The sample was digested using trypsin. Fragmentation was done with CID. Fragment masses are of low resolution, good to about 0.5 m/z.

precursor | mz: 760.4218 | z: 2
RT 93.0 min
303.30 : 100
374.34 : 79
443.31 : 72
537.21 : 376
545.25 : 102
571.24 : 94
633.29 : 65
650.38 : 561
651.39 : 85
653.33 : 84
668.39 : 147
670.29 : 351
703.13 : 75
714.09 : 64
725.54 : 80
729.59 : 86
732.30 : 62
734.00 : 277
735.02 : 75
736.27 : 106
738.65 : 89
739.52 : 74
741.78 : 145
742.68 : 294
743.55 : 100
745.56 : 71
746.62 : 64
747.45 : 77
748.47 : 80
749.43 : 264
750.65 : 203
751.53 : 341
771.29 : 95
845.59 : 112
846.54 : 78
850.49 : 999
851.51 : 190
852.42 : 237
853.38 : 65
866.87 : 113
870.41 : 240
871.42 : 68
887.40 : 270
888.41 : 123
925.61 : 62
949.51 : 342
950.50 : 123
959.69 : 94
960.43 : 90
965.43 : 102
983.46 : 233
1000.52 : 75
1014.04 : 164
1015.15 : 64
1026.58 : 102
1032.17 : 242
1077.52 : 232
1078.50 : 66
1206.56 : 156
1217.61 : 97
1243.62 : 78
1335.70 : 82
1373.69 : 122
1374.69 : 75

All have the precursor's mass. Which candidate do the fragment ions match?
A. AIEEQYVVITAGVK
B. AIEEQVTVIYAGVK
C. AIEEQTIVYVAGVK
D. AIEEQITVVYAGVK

B = AIEEQVTVIYAGVK.

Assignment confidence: 0.99
Ions assigned:
y3	303.30
y4	374.34
b4	443.31
y5	537.21
b5	571.24
y6-17	633.29
y6	650.38
y6+i	651.39
b6-17	653.33
y12(2+)	668.39
b6	670.29
y7-17	732.30
y7	749.43
precursor-18(2+)	751.53
b7	771.29
y8	850.49
y8+i	851.51
b8-18	852.42
b8	870.41
b8+i	871.42
y9	949.51
y9+i	950.50
b9-18	965.43
b9	983.46
y10	1077.52
y10+i	1078.50
y11	1206.56
b11	1217.61
y12	1335.70
b13	1373.69
b13+i	1374.69